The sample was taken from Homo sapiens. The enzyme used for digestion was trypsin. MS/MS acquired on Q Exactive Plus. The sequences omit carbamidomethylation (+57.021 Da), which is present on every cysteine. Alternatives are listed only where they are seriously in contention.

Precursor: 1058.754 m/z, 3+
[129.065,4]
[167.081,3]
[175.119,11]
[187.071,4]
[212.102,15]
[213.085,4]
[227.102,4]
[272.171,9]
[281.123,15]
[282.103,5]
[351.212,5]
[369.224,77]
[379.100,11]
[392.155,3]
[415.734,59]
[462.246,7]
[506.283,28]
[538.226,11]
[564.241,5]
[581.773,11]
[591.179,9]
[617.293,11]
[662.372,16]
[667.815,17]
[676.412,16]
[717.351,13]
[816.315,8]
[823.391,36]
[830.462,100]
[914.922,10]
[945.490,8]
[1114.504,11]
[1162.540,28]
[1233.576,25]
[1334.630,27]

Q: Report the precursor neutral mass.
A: That works out to 3173.240 Da: (m/z − 1.00728) × 3.

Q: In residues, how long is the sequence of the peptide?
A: Residues: 30.

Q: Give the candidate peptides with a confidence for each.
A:
1. AGEPNS[+79.9663]PDAEEANS[+79.9663]PDVTAGCDPAGVHPPR, probability 0.99

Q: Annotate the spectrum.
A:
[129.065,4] [b_2]
[167.081,3] [n/a]
[175.119,11] [y_1]
[187.071,4] [internal GE]
[212.102,15] [internal PN]
[213.085,4] [internal PD]
[227.102,4] [internal EP]
[272.171,9] [y_2]
[281.123,15] [n/a]
[282.103,5] [n/a]
[351.212,5] [y_3-H2O]
[369.224,77] [y_3]
[379.100,11] [internal PNS[+79.9663]]
[392.155,3] [n/a]
[415.734,59] [y_8^2]
[462.246,7] [internal PAGVH]
[506.283,28] [y_4]
[538.226,11] [b_6-H3PO4]
[564.241,5] [n/a]
[581.773,11] [y_11^2]
[591.179,9] [internal PNS[+79.9663]PD]
[617.293,11] [y_12^2]
[662.372,16] [y_6]
[667.815,17] [y_13^2]
[676.412,16] [n/a]
[717.351,13] [y_14^2]
[816.315,8] [n/a]
[823.391,36] [y_16^2]
[830.462,100] [y_8]
[914.922,10] [y_18-H3PO4^2]
[945.490,8] [y_9]
[1114.504,11] [n/a]
[1162.540,28] [y_11]
[1233.576,25] [y_12]
[1334.630,27] [y_13]

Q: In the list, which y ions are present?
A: y1, y2, y3, y4, y6, y8, y9, y11, y12, y13, y14 and y16.